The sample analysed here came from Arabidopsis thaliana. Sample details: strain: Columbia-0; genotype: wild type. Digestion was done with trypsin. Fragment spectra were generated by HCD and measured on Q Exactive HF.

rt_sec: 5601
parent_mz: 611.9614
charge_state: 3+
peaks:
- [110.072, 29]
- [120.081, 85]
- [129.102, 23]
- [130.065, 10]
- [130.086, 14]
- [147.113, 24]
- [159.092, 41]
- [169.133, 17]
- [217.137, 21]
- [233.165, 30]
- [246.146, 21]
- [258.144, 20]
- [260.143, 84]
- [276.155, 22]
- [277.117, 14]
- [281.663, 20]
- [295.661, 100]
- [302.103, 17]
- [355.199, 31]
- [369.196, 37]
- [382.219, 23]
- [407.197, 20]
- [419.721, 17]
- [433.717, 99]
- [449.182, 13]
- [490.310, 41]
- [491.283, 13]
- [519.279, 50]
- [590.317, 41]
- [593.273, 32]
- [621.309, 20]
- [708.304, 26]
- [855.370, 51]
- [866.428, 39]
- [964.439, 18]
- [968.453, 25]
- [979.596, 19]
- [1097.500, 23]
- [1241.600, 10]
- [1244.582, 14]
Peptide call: RPQHAFEIFDWMEK
Match probability: 99%
Next best: none in contention
Modifications: none
Formula: C85H120N22O22S
Theoretical neutral mass: 1832.8668 Da
Matched intensity: 78%
Bond coverage: 11 of 13
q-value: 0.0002
Observed mass: 1832.862 Da
Order taken from the database: R1-Q3
Fragment matches: [(295.66, "b5++"), (433.72, "b7++"), (120.08, "imm(F)"), (260.14, "b4++"), (855.37, "y6"), (519.28, "b4"), (159.09, "imm(W)"), (590.32, "b5"), (866.43, "b7"), (369.20, "b6++"), (593.27, "y4"), (110.07, "imm(H)"), (708.30, "y5"), (968.45, "y7"), (147.11, "y1"), (129.10, "y1-H2O"), (382.22, "b3"), (1097.50, "y8"), (276.16, "y2"), (621.31, "b10++"), (407.20, "y3"), (258.14, "y2-H2O"), (130.09, "y1-NH3"), (277.12, "int FE"), (449.18, "int FDW"), (491.28, "a4"), (1241.60, "b10")]